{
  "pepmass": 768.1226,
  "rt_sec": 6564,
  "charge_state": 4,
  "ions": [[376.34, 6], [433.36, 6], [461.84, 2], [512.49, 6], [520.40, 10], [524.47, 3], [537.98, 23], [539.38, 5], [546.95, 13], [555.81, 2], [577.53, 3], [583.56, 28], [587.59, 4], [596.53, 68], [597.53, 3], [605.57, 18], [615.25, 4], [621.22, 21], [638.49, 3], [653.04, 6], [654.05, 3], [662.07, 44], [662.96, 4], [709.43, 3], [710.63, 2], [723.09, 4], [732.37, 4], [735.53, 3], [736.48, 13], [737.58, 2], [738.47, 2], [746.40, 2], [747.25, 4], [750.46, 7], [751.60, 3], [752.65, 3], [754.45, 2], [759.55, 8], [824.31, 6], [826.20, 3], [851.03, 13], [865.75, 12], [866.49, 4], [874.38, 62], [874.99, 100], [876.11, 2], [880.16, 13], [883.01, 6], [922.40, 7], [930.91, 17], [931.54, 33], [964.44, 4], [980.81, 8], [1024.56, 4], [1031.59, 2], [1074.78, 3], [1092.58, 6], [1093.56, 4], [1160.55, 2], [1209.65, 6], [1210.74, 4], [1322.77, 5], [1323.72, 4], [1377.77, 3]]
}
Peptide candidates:
- [TMT6plex]-NYSNVDTSVIPFQNDMHNDESGK[TMT6plex] - 0.90
PTMs: a TMT 6/10/11-plex tag on the N-terminus and a TMT 6/10/11-plex tag on K23
Formula: C125[13C]8H203N33[15N]2O46S
Explained intensity: 40%
Bonds covered: 8 of 22
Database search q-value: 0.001
Taxon: Homo sapiens
Stretches of unproven order: N1-D6, T7-S8, P11-F12, Q13-E20
Fragment annotation: y13++ = 874.38; b10++ = 662.07; y13+++ = 583.56; y14+++ = 621.22; b9++ = 605.57; y14++ = 930.91; y13-H2O++ or y13-NH3++ = 865.75; y3 = 520.40; y15++ = 980.81; b6 = 922.40; y2 = 433.36; b8-H2O = 1092.58; b9 = 1209.65; y1 = 376.34; b10 = 1322.77; b10 13C = 1323.72; b9 13C = 1210.74; y11++ = 752.65; y17++ = 1074.78; y5-H2O = 746.40

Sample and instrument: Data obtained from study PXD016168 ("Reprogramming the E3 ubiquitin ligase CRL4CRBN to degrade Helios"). Material from Homo sapiens was analysed. Conditions of this sample: run type: fraction series; strain: Jurkat; material: cells; health: T-cell acute lymphoblastic leukemia cell line; time: 4 hours; tmt channels: vehicle (DMSO) x3, ALV1 1 µM, ALV2 1 µM; fraction: 11. The digest was prepared with trypsin. The fragmentation method was CID, and the measurements were made on Orbitrap Fusion Lumos. Fragment tolerance: 0.5 m/z.